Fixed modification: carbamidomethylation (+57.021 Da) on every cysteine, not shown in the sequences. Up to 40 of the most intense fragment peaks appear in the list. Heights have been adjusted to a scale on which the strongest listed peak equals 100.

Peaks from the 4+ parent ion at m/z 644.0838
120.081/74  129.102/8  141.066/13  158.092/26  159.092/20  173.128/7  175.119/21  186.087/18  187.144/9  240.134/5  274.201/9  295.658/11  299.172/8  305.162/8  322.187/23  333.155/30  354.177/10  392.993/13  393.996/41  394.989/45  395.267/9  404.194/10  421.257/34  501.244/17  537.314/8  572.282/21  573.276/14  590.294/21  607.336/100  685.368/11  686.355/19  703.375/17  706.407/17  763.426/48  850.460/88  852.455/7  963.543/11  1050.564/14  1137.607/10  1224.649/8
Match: NAFASVILFGTNNSSSISGVWVFR (confidence 99%)
Share of listed intensity explained: 75%
Bond coverage: 16 of 23
Protein match: Elongation factor 1-gamma (EEF1G, P26641)
Order not shown by the fragments: N1-A2, S5-V6, L8-F9, G10-N13, S16-I17
Peak annotations:
| m/z | ion |
|---|---|
| 607.336 | y4 |
| 850.460 | y7 |
| 120.081 | Imm-F |
| 763.426 | y6 |
| 421.257 | y3 |
| 333.155 | b3 |
| 158.092 | a2 |
| 322.187 | y2 |
| 572.282 | b6-H2O |
| 175.119 | y1 |
| 590.294 | b6 |
| 159.092 | Imm-W |
| 686.355 | b7-NH3 |
| 186.087 | b2 |
| 706.407 | y5 |
| 703.375 | b7 |
| 1050.564 | y9 |
| 295.658 | y4-NH3^2+ |
| 963.543 | b9 |
| 685.368 | b7-H2O |
| 1137.607 | y10 |
| 404.194 | b4 |
| 1224.649 | y11 |
| 305.162 | a3 |

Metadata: Sample: Homo sapiens. The digest was prepared with trypsin. MS2 fragmentation method: HCD.